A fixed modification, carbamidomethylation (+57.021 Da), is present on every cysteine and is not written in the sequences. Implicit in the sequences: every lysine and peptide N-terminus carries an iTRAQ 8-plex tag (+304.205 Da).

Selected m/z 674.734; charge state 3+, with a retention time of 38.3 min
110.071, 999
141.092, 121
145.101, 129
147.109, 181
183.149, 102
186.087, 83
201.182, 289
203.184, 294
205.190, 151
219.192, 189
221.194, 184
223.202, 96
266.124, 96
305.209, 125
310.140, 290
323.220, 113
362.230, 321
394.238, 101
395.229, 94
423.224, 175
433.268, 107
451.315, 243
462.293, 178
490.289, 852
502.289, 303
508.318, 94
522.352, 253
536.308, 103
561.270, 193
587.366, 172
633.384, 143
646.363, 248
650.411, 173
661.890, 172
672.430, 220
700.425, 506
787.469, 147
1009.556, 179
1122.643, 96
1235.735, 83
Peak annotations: {"y1 +K": 451.315, "y2 +A": 522.352, "y3 +Q": 650.411, "y4 +H": 787.469, "y4^2+": 394.238, "y9^2+": 661.890, "b1 +G": 362.230, "b2 +Q": 490.289, "b4 +PL": 700.425, "b7 +PPD": 1009.556, "b8 +L": 1122.643, "y3-NH3": 633.384, "a2": 462.293, "a4": 672.430, "int HQ": 266.124, "int PPD": 310.140, "int LPPD": 423.224, "int PPDLL": 536.308, "Imm-H": 110.071, "tag ion": 305.209}
Leading candidate: GQPLPPDLLHQAK, 99%
Calculated monoisotopic mass: 2021.1883 Da
Explained intensity: 63%
Precursor neutral mass: 2021.180 Da

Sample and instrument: Sample source (organism): Capra hircus. Sample conditions: strain: Anhui white goat; material: ovary; itraq mix: prepubertal and pubertal ovaries. Peptides were generated by digestion with trypsin. The mass spectrometer was Q Exactive HF.